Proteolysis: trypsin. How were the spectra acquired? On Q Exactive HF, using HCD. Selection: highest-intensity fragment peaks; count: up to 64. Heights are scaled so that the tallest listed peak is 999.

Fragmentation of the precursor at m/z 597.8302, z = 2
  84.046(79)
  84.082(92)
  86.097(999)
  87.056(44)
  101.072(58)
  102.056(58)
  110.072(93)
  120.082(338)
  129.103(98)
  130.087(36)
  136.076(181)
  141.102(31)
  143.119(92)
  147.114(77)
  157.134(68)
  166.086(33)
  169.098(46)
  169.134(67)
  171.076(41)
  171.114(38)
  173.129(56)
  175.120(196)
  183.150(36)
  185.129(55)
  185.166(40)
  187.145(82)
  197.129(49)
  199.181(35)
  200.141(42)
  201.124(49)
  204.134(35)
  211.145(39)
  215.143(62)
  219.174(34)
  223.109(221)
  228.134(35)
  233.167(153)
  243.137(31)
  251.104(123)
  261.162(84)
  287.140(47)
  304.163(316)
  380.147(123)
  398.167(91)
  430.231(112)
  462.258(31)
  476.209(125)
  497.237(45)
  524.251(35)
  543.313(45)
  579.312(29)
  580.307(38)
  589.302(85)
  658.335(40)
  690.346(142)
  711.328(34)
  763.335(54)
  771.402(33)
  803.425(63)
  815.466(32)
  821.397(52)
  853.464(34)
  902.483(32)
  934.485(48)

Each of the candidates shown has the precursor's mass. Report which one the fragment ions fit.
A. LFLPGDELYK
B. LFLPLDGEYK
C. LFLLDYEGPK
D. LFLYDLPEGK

Answer: D
Ion types: b and y; matched: 4 for A, 4 for B, 5 for C and 8 for D.

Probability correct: 0.99
Fragment ions: 147.114 -> y1; 204.134 -> y2; 430.231 -> y4; 543.313 -> y5; 658.335 -> y6; 821.397 -> y7; 934.485 -> y8; 261.162 -> b2; 129.103 -> y1-H2O; 130.087 -> y1-NH3; 233.167 -> a2; 589.302 -> precursor-NH3²⁺; 84.046 -> immonium E-H2O; 84.082 -> immonium K-NH3; 86.097 -> immonium L/I; 102.056 -> immonium E; 120.082 -> immonium F; 136.076 -> immonium Y